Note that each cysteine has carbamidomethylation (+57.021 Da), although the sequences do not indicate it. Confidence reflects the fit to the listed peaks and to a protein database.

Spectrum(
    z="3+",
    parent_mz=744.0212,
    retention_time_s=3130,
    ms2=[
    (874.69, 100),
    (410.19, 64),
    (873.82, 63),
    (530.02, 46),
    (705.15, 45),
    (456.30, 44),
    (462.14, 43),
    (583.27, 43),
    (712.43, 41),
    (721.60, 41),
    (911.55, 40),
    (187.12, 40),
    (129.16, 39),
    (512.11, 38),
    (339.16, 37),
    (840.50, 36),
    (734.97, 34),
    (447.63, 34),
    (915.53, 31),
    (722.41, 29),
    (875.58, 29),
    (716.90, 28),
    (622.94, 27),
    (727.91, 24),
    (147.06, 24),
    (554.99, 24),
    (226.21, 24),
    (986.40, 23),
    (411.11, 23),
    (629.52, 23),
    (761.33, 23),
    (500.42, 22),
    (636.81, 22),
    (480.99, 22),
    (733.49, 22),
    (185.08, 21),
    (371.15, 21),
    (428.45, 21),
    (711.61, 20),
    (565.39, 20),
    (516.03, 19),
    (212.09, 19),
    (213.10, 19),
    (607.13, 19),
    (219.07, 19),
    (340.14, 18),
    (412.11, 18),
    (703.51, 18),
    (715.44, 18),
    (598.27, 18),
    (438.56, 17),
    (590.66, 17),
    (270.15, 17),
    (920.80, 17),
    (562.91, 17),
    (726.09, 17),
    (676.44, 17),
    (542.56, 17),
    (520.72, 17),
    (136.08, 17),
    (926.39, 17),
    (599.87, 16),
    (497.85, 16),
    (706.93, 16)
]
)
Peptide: TLREPDQAM(ox)ADAGDPAIWEK, very high
Chemical formula: C95H148N26O34S
Error: +2.0 ppm
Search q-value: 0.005
Observed mass: 2229.042 Da
Stretches of unproven order: T1-E4, P5-D6, G13-I17, W18-E19
Explained peaks: {"129.16": "y1-H2O", "147.06": "y1", "187.12": "a2", "456.30": "b8++", "462.14": "y3", "500.42": "b4", "530.02": "b9++", "565.39": "b10++", "622.94": "b11++", "712.43": "b6", "840.50": "b7", "911.55": "b8", "915.53": "y8"}

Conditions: The study's record names Rhizobium sp. Leaf68 and Sphingomonas sp. Leaf257. Cell pellets lysed in urea with sonication, reduced, alkylated, trypsin digested, C18 desalted; analysed by nanoUPLC on Orbitrap Fusion Tribrid, 3% ACN/0.1% FA resolubilization. enzyme=trypsin. Spectra from Orbitrap Fusion, fragmentation method HCD. Expect fragment mass errors of up to 0.5 m/z.